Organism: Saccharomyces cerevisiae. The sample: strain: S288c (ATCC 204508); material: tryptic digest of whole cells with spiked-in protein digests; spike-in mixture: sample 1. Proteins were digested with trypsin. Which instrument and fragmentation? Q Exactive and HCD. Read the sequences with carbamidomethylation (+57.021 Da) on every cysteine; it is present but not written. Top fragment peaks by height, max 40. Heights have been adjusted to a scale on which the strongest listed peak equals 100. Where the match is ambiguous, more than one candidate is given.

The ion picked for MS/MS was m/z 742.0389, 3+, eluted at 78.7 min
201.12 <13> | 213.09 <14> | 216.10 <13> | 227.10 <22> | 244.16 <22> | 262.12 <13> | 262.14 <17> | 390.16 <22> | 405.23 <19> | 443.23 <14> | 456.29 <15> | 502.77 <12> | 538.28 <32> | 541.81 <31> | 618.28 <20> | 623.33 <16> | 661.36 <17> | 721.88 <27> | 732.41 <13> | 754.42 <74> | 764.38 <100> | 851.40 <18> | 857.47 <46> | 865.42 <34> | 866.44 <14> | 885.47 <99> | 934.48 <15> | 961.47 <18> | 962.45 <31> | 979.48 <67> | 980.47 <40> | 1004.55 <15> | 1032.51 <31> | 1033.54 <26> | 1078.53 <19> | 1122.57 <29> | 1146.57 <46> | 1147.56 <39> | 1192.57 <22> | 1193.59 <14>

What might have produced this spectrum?
  LSVRPSNMFNVNTPEYLDK - 99%

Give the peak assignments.
201.12: b2
216.10: NT internal
227.10: PE internal
262.12: FN internal
262.14: y2
390.16: PEY internal
443.23: b8++
456.29: b4
538.28: y4
623.33: b11++
754.42: b7
764.38: y6
857.47: a8
865.42: y7
885.47: b8
961.47: y8-H2O
962.45: y8-NH3
979.48: y8
1032.51: b9
1078.53: y9
1146.57: b10
1192.57: y10

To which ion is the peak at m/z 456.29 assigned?
Peak m/z 456.29 -> b4: the first 4 residues (LSVR), charge 1+.

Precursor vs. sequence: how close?
Since the calculated m/z is 742.0404, the error works out to -2.0 ppm.